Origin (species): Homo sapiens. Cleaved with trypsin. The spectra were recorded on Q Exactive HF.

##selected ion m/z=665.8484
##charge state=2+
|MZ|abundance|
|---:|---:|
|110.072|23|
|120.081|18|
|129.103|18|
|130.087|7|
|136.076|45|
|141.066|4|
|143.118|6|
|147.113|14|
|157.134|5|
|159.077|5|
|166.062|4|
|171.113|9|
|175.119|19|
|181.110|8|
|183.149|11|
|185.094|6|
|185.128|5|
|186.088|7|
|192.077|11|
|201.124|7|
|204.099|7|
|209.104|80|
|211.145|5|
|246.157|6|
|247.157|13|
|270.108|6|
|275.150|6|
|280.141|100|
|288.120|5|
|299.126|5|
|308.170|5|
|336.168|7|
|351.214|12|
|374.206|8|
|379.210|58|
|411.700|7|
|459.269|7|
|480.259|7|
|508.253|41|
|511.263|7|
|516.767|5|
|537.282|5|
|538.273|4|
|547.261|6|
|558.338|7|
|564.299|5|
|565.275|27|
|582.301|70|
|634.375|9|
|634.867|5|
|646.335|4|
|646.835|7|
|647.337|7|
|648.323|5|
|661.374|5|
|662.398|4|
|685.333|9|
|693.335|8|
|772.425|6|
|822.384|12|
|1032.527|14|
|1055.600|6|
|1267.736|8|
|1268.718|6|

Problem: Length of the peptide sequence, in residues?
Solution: Length: 11 residues.

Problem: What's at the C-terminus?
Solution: The residue is arginine (R).

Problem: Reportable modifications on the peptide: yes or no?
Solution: No modification to report.

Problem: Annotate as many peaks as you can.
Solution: 175.119 [y1+]; 246.157 [y2+]; 685.333 [y5+]; 822.384 [y6+]; 411.700 [y6++]; 1032.527 [y8+]; 516.767 [y8++]; 185.128 [b2+]; 508.253 [y8-NH3++]; 565.275 [y9-NH3++]; 157.134 [a2+]; 110.072 [immonium H]; 120.081 [immonium F]; 136.076 [immonium Y]

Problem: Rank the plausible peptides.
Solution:
* LANPLHFYEAR, 99%

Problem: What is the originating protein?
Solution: Nidogen-2 (NID2, Q14112), residues 61 to 71.

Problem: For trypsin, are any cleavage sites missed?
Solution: It has none.

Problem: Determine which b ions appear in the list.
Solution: b2.